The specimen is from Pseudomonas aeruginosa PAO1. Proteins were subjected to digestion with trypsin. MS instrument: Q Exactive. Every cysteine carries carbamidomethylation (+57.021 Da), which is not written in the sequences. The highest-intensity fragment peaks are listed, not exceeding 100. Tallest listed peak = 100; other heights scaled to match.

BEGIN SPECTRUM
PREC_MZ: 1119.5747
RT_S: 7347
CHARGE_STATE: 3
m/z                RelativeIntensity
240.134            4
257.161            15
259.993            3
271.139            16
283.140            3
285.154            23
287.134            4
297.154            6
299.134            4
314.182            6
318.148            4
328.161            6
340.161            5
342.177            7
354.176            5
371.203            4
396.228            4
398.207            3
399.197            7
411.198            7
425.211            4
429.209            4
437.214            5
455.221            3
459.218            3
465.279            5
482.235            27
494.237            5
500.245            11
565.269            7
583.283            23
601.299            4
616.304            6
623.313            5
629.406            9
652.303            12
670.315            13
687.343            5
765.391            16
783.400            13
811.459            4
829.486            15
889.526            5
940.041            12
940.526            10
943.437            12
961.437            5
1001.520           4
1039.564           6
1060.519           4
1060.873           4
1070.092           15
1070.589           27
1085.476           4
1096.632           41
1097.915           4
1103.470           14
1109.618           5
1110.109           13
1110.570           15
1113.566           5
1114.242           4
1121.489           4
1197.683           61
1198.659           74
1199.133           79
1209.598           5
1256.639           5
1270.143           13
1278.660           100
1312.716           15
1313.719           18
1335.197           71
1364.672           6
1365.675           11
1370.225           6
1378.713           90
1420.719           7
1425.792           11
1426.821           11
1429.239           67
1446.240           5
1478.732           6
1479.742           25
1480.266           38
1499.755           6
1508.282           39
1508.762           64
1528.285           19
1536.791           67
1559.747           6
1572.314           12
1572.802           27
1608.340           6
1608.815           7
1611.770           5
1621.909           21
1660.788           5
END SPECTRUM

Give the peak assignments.
- y5, 629.406
- y7, 829.486
- y10, 1096.632
- y11, 1197.683
- y12, 1312.716
- y13, 1425.792
- y15, 1621.909
- y15(2+), 811.459
- y16(2+), 889.526
- y17(2+), 940.041
- y19(2+), 1070.092
- y21(2+), 1198.659
- y22(2+), 1278.660
- y23(2+), 1335.197
- y24(2+), 1378.713
- y25(2+), 1429.239
- y26(2+), 1479.742
- y27(2+), 1508.282
- y28(2+), 1536.791
- y29(2+), 1572.314
- b4, 285.154
- b5, 342.177
- b6, 399.197
- b7, 500.245
- b8, 601.299
- b11, 961.437
- b12, 1121.489
- b27(2+), 1364.672
- y20-18(2+), 1109.618
- y20-17(2+), 1110.109
- y22-17(2+), 1270.143
- y25-17(2+), 1420.719
- y27-17(2+), 1499.755
- y28-17(2+), 1528.285
- b7-18, 482.235
- b8-18, 583.283
- b9-18, 670.315
- b10-18, 783.400
- b11-18, 943.437
- b12-18, 1103.470
- a4, 257.161
- a5, 314.182
- a6, 371.203
- precursor-18(3+), 1113.566
- int AAAG, 271.139
- int AGGT, 287.134
- y19(2+) iso1, 1070.589
- y12 iso1, 1313.719
- y29(2+) iso1, 1572.802

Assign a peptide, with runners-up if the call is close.
AAAAGGTTSLCCPPYTRPVLDTPAVAELILDR - 99%

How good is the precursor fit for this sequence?
Calculated m/z 1119.5708 implies an error of +3.5 ppm.